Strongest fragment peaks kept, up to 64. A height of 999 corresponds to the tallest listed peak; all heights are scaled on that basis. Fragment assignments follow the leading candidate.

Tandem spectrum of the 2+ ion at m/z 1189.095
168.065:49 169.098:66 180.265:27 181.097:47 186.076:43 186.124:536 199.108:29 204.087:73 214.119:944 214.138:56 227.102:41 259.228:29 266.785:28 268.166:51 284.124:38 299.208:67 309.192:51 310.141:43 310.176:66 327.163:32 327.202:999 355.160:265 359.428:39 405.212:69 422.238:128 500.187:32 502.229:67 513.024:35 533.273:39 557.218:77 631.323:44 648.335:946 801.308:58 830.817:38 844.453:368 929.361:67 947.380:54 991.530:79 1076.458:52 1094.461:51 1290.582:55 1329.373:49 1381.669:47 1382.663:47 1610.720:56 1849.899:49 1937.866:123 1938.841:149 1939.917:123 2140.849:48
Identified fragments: y3 +QFK = 422.238, y5 +PE = 648.335, y7 +PV = 844.453, y8 +F = 991.530, y11 +FNE = 1381.669, y14 +GGD = 1610.720, y17 +PTE = 1937.866, b2 +NV = 214.119, b3 +L = 327.202, y3-NH3 = 405.212, y4-H2O = 533.273, b3-H2O = 309.192, b3-NH3 = 310.176, a2 = 186.124, a3 = 299.208, PT-H2O internal = 181.097, PT internal = 199.108, PE internal = 227.102, PEQ internal = 355.160, PEQF internal = 502.229, PTEGGD internal = 557.218, y11 M+1 = 1382.663
Proposed peptide: NVLIPTEGGDFNEFPVPEQFK [good]
Calculated mass: 2376.1638 Da
Matched intensity: 78%
Protein's organism: Homo sapiens
Order taken from the database: N1-V2, P5-E7, G8-D10, F11-E13, P15-V16, P17-E18, Q19-K21

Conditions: Sample source (organism): Homo sapiens. Sample conditions: material: lymph node metastasis tissue; clinical group: metastatic melanoma; extract: tryptic peptides, SCX fractionated; method: nano-LC C18, Q Exactive top10 DDA; fraction: SCX fraction 100 mM KCl. These are HCD spectra.